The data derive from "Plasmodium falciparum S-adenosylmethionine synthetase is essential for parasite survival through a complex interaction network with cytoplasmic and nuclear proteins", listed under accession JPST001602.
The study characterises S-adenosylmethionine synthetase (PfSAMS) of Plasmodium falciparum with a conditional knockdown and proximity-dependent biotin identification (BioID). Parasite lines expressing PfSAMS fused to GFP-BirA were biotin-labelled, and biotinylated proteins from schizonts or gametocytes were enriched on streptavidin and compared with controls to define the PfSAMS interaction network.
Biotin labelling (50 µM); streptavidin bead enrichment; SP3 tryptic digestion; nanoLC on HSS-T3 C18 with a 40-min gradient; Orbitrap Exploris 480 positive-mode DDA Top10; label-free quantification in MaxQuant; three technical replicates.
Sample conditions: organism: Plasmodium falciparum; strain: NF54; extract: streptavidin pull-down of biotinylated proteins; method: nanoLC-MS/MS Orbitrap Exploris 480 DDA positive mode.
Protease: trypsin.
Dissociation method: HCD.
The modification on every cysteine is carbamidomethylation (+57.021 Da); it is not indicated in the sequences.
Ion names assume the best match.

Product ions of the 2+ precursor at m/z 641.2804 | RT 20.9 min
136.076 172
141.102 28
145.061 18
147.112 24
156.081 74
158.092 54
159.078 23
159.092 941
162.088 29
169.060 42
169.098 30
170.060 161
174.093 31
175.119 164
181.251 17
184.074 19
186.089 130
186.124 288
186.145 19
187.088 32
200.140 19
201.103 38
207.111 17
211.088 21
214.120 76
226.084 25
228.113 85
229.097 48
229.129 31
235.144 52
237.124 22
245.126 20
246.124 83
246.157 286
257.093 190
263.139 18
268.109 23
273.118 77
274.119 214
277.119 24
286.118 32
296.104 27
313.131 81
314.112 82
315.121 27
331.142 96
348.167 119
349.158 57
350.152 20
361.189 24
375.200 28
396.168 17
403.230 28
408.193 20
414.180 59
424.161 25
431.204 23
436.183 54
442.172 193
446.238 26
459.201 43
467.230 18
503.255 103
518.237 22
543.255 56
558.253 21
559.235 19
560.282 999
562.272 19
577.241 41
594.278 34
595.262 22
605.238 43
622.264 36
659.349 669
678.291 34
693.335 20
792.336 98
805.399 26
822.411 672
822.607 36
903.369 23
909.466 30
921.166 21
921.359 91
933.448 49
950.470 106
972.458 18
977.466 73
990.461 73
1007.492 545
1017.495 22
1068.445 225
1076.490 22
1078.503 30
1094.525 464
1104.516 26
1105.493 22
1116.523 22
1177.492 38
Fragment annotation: {"158.09": "y1-NH3", "175.12": "y1", "186.12": "a2", "214.12": "b2", "361.19": "b3", "403.23": "y3", "678.29": "y5", "792.34": "y6", "903.37": "y7-H2O", "1068.45": "y8"}
Possible peptides: {"NVFENCDVER": "high"}
Modifications: only the fixed ones
Molecular formula: C52H80N16O20S
Calculated mass: 1280.5456 Da
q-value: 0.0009
Stretches of unproven order: N1-V2, C6-D7, V8-E9